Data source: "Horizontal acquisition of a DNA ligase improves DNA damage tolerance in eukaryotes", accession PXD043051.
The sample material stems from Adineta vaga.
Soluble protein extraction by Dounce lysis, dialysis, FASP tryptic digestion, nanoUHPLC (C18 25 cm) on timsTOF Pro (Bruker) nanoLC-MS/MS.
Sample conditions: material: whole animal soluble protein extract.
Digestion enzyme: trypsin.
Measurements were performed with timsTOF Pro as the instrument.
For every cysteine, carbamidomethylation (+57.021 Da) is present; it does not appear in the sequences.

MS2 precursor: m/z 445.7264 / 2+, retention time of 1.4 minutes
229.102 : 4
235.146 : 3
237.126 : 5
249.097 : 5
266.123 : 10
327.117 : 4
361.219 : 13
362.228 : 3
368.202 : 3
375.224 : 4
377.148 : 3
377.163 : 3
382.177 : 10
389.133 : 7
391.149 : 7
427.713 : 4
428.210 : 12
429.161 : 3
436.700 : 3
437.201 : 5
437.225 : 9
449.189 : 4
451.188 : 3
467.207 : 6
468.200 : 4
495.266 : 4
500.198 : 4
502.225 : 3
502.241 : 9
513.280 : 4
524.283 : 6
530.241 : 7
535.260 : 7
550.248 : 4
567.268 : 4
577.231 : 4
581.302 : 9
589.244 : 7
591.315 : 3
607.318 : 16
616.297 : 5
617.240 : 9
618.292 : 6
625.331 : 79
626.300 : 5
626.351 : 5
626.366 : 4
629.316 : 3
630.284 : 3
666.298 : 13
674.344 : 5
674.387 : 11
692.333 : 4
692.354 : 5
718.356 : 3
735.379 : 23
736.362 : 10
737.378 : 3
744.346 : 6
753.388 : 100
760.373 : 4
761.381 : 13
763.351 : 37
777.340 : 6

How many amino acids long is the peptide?
7 amino acid residues.

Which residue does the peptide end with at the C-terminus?
Arginine [R].

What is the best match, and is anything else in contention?
HQTYVSR
Match confidence: high, 99%
Lower-ranked matches: none

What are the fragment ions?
{"b2-NH3": 249.097, "b2": 266.123, "y3": 361.219, "a4": 502.241, "y4": 524.283, "b4": 530.241, "y5-H2O": 607.318, "y5": 625.331, "y6-H2O": 735.379, "y6-NH3": 736.362, "y6": 753.388}

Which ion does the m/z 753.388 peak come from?
m/z: 753.388 | Ion: y6 | Description: the last 6 residues (QTYVSR), charge 1+

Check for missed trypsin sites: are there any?
None were missed.

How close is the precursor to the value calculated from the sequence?
The m/z should be 445.7276 in theory, so the error is -2.7 ppm.